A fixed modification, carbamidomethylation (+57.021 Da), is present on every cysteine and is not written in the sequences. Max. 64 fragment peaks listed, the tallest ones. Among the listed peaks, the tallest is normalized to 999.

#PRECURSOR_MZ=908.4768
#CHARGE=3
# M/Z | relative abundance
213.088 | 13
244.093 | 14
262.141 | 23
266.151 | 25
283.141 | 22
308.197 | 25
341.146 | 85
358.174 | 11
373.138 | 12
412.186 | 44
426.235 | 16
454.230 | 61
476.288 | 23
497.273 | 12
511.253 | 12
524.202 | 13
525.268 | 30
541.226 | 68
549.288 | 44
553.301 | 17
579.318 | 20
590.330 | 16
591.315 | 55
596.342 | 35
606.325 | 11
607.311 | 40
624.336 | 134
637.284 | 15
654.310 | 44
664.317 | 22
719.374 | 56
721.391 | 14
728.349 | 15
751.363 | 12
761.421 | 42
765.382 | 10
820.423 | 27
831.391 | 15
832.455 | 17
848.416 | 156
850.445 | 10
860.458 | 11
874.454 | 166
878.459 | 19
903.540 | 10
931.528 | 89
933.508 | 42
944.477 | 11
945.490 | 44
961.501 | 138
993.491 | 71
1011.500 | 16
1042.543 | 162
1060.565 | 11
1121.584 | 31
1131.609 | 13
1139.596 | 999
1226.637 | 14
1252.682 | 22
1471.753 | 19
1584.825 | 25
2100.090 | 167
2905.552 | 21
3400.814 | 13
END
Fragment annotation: 262.141 (y(2) +DK) | 549.288 (y(5) +SSI) | 664.317 (y(6) +D) | 874.454 (y(8) +PI) | 945.490 (y(9) +A) | 1042.543 (y(10) +P) | 1139.596 (y(11) +P) | 1252.682 (y(12) +L) | 2100.090 (y(20)) | 511.253 (b(5)) | 624.336 (b(6) +L) | 721.391 (b(7) +P) | 931.528 (b(9) +PL) | 1471.753 (b(14)) | 1584.825 (b(15) +L) | 1121.584 (y(11)-H2O) | 606.325 (b(6)-H2O) | 607.311 (b(6)-NH3) | 596.342 (a(6)) | 213.088 (int(PD)) | 244.093 (int(DQ)) | 266.151 (int(PPA)) | 283.141 (int(PAN)) | 308.197 (int(LPP)) | 341.146 (int(PDQ)) | 373.138 (int(NEE)) | 412.186 (int(APDQ)) | 454.230 (int(PDQL)) | 476.288 (int(PPLPA)) | 541.226 (int(PANEE)) | 590.330 (int(PPLPAN)) | 591.315 (int(PPAPID)) | 654.310 (int(PANEEL))
Best match: VAPDQLPPLPANEELPPAPIDSSIDK
How sure: confident
Lower-ranked matches: none
Error: +0.7 ppm
Bond coverage: 12 of 25
Species: Sordaria macrospora

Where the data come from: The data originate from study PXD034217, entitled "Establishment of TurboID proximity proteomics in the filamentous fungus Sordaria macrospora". Biological source: Sordaria macrospora. The sample: material: mycelium; medium: Sordaria Westergaard's medium with 50 nM biotin and 40 mg/L arginine; time: 4 days growth; treatment: biotin boost 10 µM, 30 min; extract: biotin affinity purification (Strep-Tactin). The proteins had been digested by trypsin. Measurements were performed with Q Exactive HF as the instrument. These are deconvoluted peaks, so an ion of higher charge, the precursor included, can appear at its 1+ m/z.